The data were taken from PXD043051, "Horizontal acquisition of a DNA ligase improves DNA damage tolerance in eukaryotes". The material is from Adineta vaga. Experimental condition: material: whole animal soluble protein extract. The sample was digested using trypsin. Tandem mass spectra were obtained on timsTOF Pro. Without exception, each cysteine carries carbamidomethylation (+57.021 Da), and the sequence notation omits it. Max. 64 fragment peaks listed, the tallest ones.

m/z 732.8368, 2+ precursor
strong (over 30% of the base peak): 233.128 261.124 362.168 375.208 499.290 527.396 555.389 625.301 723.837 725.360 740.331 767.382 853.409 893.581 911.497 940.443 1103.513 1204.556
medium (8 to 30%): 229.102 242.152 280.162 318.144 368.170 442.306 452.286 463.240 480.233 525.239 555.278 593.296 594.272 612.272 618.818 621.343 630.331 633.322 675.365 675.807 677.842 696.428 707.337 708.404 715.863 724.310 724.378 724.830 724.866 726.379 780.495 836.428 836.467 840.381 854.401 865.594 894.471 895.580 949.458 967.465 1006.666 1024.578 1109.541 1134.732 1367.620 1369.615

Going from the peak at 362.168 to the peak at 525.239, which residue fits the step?
Peak-to-peak difference 163.071; matches tyrosine (Y), residue mass 163.063.

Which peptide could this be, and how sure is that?
PYTYSIDYSPMK [99%]

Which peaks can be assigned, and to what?
mz,ion
375.208,y3
625.301,y5
740.331,y6
853.409,y7
940.443,y8
1103.513,y9
1204.556,y10
1367.620,y11
261.124,b2
362.168,b3
525.239,b4
612.272,b5
725.360,b6
840.381,b7
594.272,y10-NH3²⁺
675.807,y11-NH3²⁺
707.337,b6-H2O
233.128,a2
723.837,precursor-H2O²⁺
229.102,internal PM

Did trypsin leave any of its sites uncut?
None present.

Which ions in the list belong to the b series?
b2, b3, b4, b5, b6 and b7.

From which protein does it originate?
alpha-L-fucosidase (EDS130_LOCUS16543, A0A814J7H2, Adineta ricciae), residues 196 to 207 (other genes whose proteins hold it: 7).